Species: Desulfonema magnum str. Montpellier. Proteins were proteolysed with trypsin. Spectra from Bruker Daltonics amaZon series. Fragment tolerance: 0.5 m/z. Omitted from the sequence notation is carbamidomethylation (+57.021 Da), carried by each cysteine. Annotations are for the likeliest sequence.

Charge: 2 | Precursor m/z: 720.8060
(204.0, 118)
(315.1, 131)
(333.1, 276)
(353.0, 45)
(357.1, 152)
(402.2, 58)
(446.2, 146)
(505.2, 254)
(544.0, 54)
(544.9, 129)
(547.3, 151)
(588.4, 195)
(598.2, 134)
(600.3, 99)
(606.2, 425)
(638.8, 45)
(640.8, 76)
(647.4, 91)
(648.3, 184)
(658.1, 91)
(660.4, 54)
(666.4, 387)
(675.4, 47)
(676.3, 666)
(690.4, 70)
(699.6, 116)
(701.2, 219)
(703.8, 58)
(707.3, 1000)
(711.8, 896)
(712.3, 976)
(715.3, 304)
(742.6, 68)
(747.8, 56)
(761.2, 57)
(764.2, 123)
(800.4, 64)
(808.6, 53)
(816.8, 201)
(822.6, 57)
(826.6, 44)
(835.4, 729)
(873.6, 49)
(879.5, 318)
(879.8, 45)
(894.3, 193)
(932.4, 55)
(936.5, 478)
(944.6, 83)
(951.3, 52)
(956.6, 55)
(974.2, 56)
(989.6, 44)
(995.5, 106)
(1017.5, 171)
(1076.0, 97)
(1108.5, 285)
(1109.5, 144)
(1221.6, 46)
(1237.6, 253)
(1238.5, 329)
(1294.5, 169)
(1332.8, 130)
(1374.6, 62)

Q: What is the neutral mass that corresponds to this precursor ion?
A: The calculation (m/z − 1.00728) × 2 returns 1439.597 Da.

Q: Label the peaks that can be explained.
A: y3 +GGA = 204.0, y4 +E = 333.1, y5 +L = 446.2, y6 +T = 547.3, y7 +C = 707.3, y8 +Q = 835.4, y9 +T = 936.5, b4 = 505.2, b5 +T = 606.2, b7 +QC = 894.3, b8 +T = 995.5, b9 +L = 1108.5, b10 +E = 1237.6, b11 +G = 1294.5, y4-H2O = 315.1, b5-H2O = 588.4, precursor-H2O++ = 712.3, b9 13C = 1109.5

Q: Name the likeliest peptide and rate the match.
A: EIDFTQCTLEGGA
Assignment confidence: 0.99

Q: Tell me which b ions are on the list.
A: b4, b5, b7, b8, b9, b10 and b11.

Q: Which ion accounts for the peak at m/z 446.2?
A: The m/z 446.2 peak is y5, meaning the last 5 residues (LEGGA), charge 1+.